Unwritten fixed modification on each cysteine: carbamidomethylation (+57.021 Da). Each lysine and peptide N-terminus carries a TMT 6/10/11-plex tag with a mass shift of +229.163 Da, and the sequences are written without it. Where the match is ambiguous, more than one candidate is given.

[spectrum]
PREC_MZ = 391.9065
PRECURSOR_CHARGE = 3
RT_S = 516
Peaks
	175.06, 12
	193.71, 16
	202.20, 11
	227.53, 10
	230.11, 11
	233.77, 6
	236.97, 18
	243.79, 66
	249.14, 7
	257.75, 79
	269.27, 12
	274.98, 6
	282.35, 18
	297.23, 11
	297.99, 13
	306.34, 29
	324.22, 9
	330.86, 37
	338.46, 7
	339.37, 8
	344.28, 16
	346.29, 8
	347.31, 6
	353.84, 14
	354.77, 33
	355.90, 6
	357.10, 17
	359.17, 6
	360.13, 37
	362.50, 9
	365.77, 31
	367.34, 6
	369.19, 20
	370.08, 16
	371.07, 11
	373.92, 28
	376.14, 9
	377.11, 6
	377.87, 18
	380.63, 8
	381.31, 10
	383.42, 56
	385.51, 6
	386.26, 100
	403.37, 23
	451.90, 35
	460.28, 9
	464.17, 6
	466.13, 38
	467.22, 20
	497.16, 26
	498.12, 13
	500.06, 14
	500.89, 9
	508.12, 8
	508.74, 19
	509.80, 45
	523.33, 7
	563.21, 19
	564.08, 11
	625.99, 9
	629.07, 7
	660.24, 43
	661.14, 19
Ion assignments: 175.06 y1+ | 369.19 y3+ | 466.13 y4+ | 233.77 y4++ | 563.21 y5+ | 282.35 y5++ | 660.24 y6+ | 330.86 y6++ | 193.71 b1++ | 257.75 b2++ | 306.34 b3++ | 354.77 b4++ | 403.37 b5++ | 451.90 b6++ | 497.16 b2-NH3+ | 661.14 y6+ isotope
Putative IDs:
1. RQPPPPPR, 99%
PTMs: only the fixed ones
Molecular formula: C50[13C]4H89N16[15N]O12
Monoisotopic mass: 1172.6981 Da
Mass error: -0.4 ppm
Observed mass: 1172.698 Da

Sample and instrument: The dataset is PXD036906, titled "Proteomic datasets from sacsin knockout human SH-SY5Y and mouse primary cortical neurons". Sample from Mus musculus. The proteins were cleaved with trypsin. These are CID spectra. Fragment m/z values are accurate only to about 0.5.